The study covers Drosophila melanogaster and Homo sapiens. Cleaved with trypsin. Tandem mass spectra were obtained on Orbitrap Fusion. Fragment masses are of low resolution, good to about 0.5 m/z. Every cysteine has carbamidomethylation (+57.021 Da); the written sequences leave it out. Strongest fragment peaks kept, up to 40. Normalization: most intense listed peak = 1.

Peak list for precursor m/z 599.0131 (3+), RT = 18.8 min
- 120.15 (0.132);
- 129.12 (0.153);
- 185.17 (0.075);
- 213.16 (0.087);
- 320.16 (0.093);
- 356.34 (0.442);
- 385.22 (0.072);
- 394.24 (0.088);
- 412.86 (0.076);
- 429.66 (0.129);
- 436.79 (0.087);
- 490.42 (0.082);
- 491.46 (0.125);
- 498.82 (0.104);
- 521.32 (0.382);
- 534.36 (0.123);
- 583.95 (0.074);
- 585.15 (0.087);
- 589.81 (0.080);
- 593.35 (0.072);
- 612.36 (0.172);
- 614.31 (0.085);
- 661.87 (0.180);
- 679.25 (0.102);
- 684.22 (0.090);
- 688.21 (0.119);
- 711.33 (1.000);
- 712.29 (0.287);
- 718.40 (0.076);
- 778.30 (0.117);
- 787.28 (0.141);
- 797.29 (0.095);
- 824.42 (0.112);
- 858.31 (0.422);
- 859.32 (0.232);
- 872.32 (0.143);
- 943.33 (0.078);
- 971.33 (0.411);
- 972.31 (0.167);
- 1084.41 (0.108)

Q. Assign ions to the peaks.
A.
y3 385.22
y5 614.31
y6 711.33
y6^2 356.34
y7 824.42
b5 688.21
b6 787.28
b6^2 394.24
b7 858.31
b7^2 429.66
b8 971.33
b9 1084.41
y6 iso1 712.29
b7 iso1 859.32
b8 iso1 972.31

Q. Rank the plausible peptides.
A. RICEEVAIIPTKPLR
Certainty: 0.99

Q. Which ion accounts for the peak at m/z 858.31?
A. You are looking at b7 at m/z 858.31, which corresponds to the first 7 residues (RICEEVA), charge 1+.